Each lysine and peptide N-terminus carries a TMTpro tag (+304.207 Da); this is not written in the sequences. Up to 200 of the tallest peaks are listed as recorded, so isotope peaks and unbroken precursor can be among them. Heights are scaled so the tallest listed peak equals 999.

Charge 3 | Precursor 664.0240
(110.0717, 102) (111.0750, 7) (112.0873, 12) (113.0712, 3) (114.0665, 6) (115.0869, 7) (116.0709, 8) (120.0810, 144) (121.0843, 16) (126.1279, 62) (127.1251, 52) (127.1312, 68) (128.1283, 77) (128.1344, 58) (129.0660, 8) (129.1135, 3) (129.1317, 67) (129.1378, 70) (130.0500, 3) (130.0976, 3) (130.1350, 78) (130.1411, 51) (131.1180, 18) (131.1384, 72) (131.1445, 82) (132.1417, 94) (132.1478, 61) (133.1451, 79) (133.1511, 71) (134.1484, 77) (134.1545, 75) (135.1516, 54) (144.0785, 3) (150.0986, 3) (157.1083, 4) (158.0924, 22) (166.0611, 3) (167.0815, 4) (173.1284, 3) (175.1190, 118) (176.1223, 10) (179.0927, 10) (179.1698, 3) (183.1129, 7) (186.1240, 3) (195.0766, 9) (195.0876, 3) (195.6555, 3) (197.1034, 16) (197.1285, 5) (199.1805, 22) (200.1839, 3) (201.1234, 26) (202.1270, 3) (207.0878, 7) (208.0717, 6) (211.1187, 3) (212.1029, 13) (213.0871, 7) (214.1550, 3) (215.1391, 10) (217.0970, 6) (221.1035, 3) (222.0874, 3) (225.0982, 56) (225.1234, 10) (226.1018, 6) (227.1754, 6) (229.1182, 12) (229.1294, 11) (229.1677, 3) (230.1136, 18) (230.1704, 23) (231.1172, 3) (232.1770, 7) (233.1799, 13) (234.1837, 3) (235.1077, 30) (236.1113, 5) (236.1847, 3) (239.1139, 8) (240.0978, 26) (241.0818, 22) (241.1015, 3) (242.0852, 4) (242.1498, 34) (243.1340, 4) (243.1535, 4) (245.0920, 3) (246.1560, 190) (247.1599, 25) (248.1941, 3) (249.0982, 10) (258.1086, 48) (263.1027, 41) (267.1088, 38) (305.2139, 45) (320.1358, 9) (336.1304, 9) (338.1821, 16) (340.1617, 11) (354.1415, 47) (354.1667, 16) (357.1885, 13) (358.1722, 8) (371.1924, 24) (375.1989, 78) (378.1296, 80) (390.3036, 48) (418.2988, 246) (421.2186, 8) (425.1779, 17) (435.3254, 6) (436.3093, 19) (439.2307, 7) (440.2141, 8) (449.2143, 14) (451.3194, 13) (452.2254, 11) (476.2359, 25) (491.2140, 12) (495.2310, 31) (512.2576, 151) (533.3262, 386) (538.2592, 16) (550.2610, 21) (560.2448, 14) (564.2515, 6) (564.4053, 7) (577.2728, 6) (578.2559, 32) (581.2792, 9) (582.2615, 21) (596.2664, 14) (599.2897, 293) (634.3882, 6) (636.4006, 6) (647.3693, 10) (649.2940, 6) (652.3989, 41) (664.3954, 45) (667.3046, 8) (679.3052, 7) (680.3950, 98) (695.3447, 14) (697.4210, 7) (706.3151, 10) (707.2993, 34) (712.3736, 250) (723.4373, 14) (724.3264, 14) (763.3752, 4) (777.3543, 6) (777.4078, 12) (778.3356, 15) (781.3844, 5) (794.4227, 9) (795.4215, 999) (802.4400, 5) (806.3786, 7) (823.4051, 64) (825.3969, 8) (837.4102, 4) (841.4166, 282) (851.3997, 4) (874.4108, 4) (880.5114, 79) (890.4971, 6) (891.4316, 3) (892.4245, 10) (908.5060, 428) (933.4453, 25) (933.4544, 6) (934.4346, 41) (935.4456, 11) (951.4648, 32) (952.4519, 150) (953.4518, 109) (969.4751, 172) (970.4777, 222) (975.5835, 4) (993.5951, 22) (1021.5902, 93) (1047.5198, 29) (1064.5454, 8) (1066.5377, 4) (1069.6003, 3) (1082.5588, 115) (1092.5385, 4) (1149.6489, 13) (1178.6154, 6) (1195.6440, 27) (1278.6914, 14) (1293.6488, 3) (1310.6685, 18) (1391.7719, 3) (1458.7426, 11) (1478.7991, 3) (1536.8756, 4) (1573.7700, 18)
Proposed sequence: LN(+0.98)FDLIQELSHEAR
How sure: 99%
Modified residues: deamidation on N2
Chemical formula: C82[13C]7H141N21[15N]2O28
Theoretical neutral mass: 1989.0492 Da
Precursor mass error: +0.5 ppm
Explained intensity: 86%
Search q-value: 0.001
Fragment ions:
H immonium 110.0717
H immonium isotope 111.0750
R-NH3 immonium 112.0873
F immonium 120.0810
F immonium isotope 121.0843
tag reporter 126.1279
tag reporter 127.1251
tag reporter 127.1312
tag reporter 128.1283
tag reporter 128.1344
R immonium 129.1135
tag reporter 129.1317
tag reporter 129.1378
tag reporter 130.1350
tag reporter 130.1411
tag reporter 131.1384
tag reporter 131.1445
tag reporter 132.1417
tag reporter 132.1478
tag reporter 133.1451
tag reporter 133.1511
tag reporter 134.1484
tag reporter 134.1545
tag reporter 135.1516
y1-H2O 157.1083
y1-NH3 158.0924
internal LS-CO 173.1284
y1 175.1190
y1 isotope 176.1223
internal LS-H2O 183.1129
internal SH-CO 197.1034
internal LI-CO 199.1805
internal LI-CO isotope 200.1839
internal LS 201.1234
internal LS isotope 202.1270
internal SH-H2O 207.0878
internal IQ-CO 214.1550
internal EL-CO 215.1391
internal SH 225.0982
internal EL-H2O 225.1234
internal SH isotope 226.1018
internal LI 227.1754
internal DL 229.1182
y2-NH3 229.1294
internal QE-CO 230.1136
internal QE-CO isotope 231.1172
internal N(+0.98)F-CO 235.1077
internal N(+0.98)F-CO isotope 236.1113
internal HE-CO 239.1139
internal QE-H2O 240.0978
internal QE-H2O isotope 241.1015
internal IQ 242.1498
internal EL 243.1340
internal IQ isotope 243.1535
y2 246.1560
y2 isotope 247.1599
internal HE-H2O 249.0982
internal QE 258.1086
internal N(+0.98)F 263.1027
internal HE 267.1088
cleaved tag 305.2139
internal SHE-H2O 336.1304
internal LSH 338.1821
internal SHE 354.1415
y3-H2O 357.1885
y3-NH3 358.1722
internal IQE 371.1924
y3 375.1989
internal N(+0.98)FD 378.1296
a1 390.3036
b1 418.2988
internal SHEA 425.1779
y8-H2O++ 476.2359
internal N(+0.98)FDL 491.2140
y4-NH3 495.2310
y4 512.2576
b2 533.3262
y5-H2O 581.2792
y5-NH3 582.2615
y5 599.2897
a3 652.3989
b3 680.3950
y6-NH3 695.3447
y6 712.3736
b4-H2O 777.4078
b4 795.4215
y7-H2O 823.4051
y7 841.4166
a5 880.5114
b5-H2O 890.4971
b5 908.5060
y8-H2O 951.4648
y8-NH3 952.4519
y8-NH3 isotope 953.4518
y8 969.4751
a6 993.5951
b6 1021.5902
y9-H2O 1064.5454
y9 1082.5588
b7 1149.6489
y10-NH3 1178.6154
y10 1195.6440
b8 1278.6914
y11-NH3 1293.6488
y11 1310.6685
b9 1391.7719
b10 1478.7991

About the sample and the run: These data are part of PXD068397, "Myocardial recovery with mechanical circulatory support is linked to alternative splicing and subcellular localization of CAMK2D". The analysed material came from Homo sapiens. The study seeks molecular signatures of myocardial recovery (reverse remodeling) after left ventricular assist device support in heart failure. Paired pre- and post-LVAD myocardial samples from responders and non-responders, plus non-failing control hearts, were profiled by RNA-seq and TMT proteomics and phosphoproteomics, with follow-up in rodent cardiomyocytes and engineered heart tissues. Digestion enzyme: trypsin. What were the spectra measured on? Q Exactive HF-X. Multiply charged fragments may be listed at their singly charged m/z, since the data were charge-deconvoluted.